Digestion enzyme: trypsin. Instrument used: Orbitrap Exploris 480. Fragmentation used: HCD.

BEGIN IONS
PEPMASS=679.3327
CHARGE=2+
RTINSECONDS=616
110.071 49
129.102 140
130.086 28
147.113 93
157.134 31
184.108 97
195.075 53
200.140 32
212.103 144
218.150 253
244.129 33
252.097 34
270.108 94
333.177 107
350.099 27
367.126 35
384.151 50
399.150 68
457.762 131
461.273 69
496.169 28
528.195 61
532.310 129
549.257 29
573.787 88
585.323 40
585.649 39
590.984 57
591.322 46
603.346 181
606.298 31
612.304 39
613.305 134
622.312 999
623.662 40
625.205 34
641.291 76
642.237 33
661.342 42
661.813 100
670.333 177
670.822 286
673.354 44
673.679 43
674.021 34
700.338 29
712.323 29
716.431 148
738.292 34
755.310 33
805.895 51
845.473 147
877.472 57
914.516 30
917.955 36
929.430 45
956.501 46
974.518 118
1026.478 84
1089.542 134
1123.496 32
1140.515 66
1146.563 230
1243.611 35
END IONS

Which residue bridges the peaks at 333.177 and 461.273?
Spacing 128.096 -> lysine (K), residue mass 128.095.

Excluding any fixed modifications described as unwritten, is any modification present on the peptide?
No.

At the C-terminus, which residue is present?
K, lysine.

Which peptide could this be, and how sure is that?
NPGDEELAAKDAK
Match probability: 0.99

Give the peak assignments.
- 147.113: y1
- 218.150: y2
- 333.177: y3
- 461.273: y4
- 532.310: y5
- 603.346: y6
- 716.431: y7
- 845.473: y8
- 974.518: y9
- 1089.542: y10
- 1146.563: y11
- 573.787: y11++
- 1243.611: y12
- 622.312: y12++
- 212.103: b2
- 384.151: b4
- 642.237: b6
- 1140.515: b11
- 129.102: y1-H2O
- 130.086: y1-NH3
- 200.140: y2-H2O
- 956.501: y9-H2O
- 613.305: y12-H2O++
- 195.075: b2-NH3
- 252.097: b3-NH3
- 367.126: b4-NH3
- 496.169: b5-NH3
- 625.205: b6-NH3
- 738.292: b7-NH3
- 1123.496: b11-NH3
- 184.108: a2
- 670.333: p-H2O++
- 670.822: p-NH3++
- 244.129: internal-KD
- 270.108: internal-PGD
- 399.150: internal-PGDE
- 528.195: internal-PGDEE

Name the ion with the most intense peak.
m/z 622.312, ion y12++, the last 12 residues (PGDEELAAKDAK), charge 2+.